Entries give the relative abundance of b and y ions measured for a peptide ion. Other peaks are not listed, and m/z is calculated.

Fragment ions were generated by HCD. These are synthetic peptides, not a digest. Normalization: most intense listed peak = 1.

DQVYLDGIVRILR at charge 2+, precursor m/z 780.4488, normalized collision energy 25
175.119, 0.116 y1
244.093, 0.079 b2
288.203, 0.012 y2
343.161, 0.091 b3
401.287, 0.012 y3
413.785, 1.000 y7^2+
471.298, 0.016 y8^2+
506.225, 0.058 b4
527.840, 0.007 y9^2+
557.388, 0.006 y4
609.372, 0.022 y10^2+
619.309, 0.040 b5
658.906, 0.022 y11^2+
722.935, 0.810 y12^2+
734.336, 0.134 b6
826.562, 0.301 y7
941.589, 0.019 y8
1217.736, 0.011 y10
1272.695, 0.011 b11
1385.779, 0.067 b12

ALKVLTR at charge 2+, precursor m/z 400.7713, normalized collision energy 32
175.119, 0.115 y1
185.128, 0.088 b2
244.663, 0.001 y4^2+
276.167, 0.074 y2
308.711, 0.344 y5^2+
313.223, 0.018 b3
365.253, 0.089 y6^2+
389.251, 0.460 y3
412.292, 0.070 b4
488.319, 1.000 y4
525.376, 0.005 b5
616.414, 0.715 y5
729.498, 0.032 y6

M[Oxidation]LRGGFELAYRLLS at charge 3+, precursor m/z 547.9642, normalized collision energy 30
106.050, 0.247 y1
219.134, 0.032 y2
339.673, 0.074 b6^2+
404.195, 0.399 b7^2+
418.255, 0.053 y7^2+
460.737, 0.094 b8^2+
488.319, 0.128 y4
651.382, 0.780 y5
655.837, 0.281 b11^2+
678.339, 0.276 b6
712.379, 0.324 b12^2+
722.420, 0.959 y6
768.921, 0.227 b13^2+
807.382, 1.000 b7
835.504, 0.465 y7
920.466, 0.158 b8

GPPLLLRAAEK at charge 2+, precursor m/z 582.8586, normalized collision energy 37
147.113, 0.055 y1
155.081, 0.370 b2
252.134, 0.121 b3
276.155, 0.020 y2
347.193, 0.010 y3
365.218, 0.046 b4
418.230, 0.022 y4
457.295, 0.005 y8^2+
478.302, 0.023 b5
505.821, 0.063 y9^2+
554.348, 0.069 y10^2+
574.331, 0.052 y5
591.386, 0.007 b6
687.415, 0.131 y6
747.488, 0.015 b7
800.499, 0.192 y7
818.525, 0.011 b8
889.562, 0.027 b9
913.583, 0.156 y8
1010.636, 1.000 y9
1018.604, 0.045 b10

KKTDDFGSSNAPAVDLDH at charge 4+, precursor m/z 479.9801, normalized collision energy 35
129.102, 0.432 b2^2+
156.077, 1.000 y1
257.197, 0.026 b2
271.104, 0.258 y2
383.690, 0.224 y7^2+
384.188, 0.195 y3
440.214, 0.056 b8^2+
473.272, 0.018 b4
483.730, 0.033 b9^2+
499.215, 0.212 y4
519.746, 0.025 y10^2+
540.751, 0.104 b10^2+
576.270, 0.062 b11^2+
588.299, 0.050 b5
598.283, 0.187 y5
669.320, 0.208 y6
735.367, 0.033 b6
766.373, 0.136 y7
767.363, 0.067 b15^2+
792.389, 0.018 b7
879.421, 0.036 b8
966.453, 0.022 b9

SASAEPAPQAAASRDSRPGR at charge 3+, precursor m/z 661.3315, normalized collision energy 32
159.076, 0.233 b2
175.119, 0.041 y1
246.108, 0.097 b3
286.667, 0.153 y5^2+
317.146, 0.061 b4
329.193, 0.030 y3
446.188, 0.050 b5
501.265, 0.007 y9^2+
572.326, 0.059 y5
648.321, 0.012 b14^2+
684.858, 0.153 y13^2+
720.377, 0.075 y14^2+
768.903, 1.000 y15^2+
833.424, 0.123 y16^2+
868.943, 0.056 y17^2+
904.438, 0.022 b19^2+
912.459, 0.104 y18^2+
1410.661, 0.009 b15

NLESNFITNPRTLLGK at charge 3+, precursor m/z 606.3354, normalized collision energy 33
147.113, 0.640 y1
204.134, 0.365 y2
228.134, 0.600 b2
357.177, 0.330 b3
500.301, 0.177 y9^2+
556.843, 0.234 y10^2+
630.377, 0.323 y11^2+
687.399, 0.301 y12^2+
730.915, 0.715 y13^2+
784.504, 0.336 y7
795.436, 1.000 y14^2+
898.547, 0.205 y8
999.595, 0.592 y9

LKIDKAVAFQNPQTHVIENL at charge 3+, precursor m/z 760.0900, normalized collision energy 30
132.102, 0.896 y1
242.186, 1.000 b2
246.145, 0.994 y2
355.270, 0.241 b3
375.187, 0.234 y3
420.271, 0.108 b8^2+
470.297, 0.304 b4
493.805, 0.105 b9^2+
525.783, 0.198 y9^2+
557.835, 0.319 b10^2+
598.392, 0.206 b5
614.856, 0.397 b11^2+
669.429, 0.338 b6
724.399, 0.205 y6
768.498, 0.596 b7
805.420, 0.649 y14^2+
825.446, 0.182 y7
839.535, 0.607 b8
846.465, 0.475 b15^2+
895.999, 0.501 b16^2+
952.541, 0.420 b17^2+
986.603, 0.464 b9
1017.063, 0.610 b18^2+
1019.042, 0.132 y18^2+
1050.558, 0.970 y9
1074.084, 0.319 b19^2+
1114.662, 0.231 b10
1164.601, 0.276 y10
1228.705, 0.393 b11

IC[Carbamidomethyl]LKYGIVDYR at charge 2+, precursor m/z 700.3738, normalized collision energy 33
175.119, 0.192 y1
274.122, 0.873 b2
338.182, 0.794 y2
387.206, 0.144 b3
453.209, 0.090 y3
507.274, 0.133 y8^2+
515.301, 0.040 b4
552.278, 0.145 y4
563.816, 0.088 y9^2+
643.832, 0.360 y10^2+
678.364, 0.131 b5
722.383, 0.680 y6
735.386, 0.039 b6
848.470, 0.020 b7
885.446, 1.000 y7
1013.541, 0.385 y8
1062.565, 0.039 b9
1126.625, 0.353 y9
1286.656, 0.025 y10

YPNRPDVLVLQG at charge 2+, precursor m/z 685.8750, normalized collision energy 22
204.098, 0.443 y2
261.123, 0.011 b2
317.182, 0.413 y3
416.250, 0.065 y4
421.711, 0.009 b7^2+
478.253, 0.133 b8^2+
527.788, 0.586 b9^2+
529.334, 0.039 y5
531.267, 0.045 b4
584.330, 0.512 b10^2+
604.343, 0.034 y11^2+
628.403, 0.009 y6
648.359, 1.000 b11^2+
743.347, 0.035 b6
840.483, 0.018 y8
842.416, 0.093 b7
955.500, 0.238 b8
996.584, 0.003 y9
1054.568, 0.697 b9
1110.627, 0.011 y10
1167.652, 0.545 b10
1207.679, 0.004 y11

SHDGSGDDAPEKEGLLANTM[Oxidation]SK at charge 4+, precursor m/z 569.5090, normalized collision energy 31
147.113, 0.081 y1
225.098, 0.193 b2
234.145, 0.049 y2
328.617, 0.052 b7^2+
334.158, 0.063 y6^2+
340.125, 0.109 b3
381.180, 0.066 y3
386.131, 0.165 b8^2+
390.700, 0.105 y7^2+
421.649, 0.082 b9^2+
478.582, 0.360 y13^3+
482.228, 0.265 y4
484.179, 0.061 b5
541.200, 0.063 b6
596.271, 0.657 y5
604.321, 0.163 y11^2+
632.285, 0.039 b19^3+
656.227, 0.215 b7
667.308, 0.880 y6
668.842, 0.084 y12^2+
691.776, 0.446 b14^2+
717.369, 1.000 y13^2+
748.318, 0.512 b15^2+
771.254, 0.790 b8
780.392, 0.200 y7
804.860, 0.129 b16^2+
842.291, 0.622 b9
1068.386, 0.160 b11
1079.540, 0.057 y10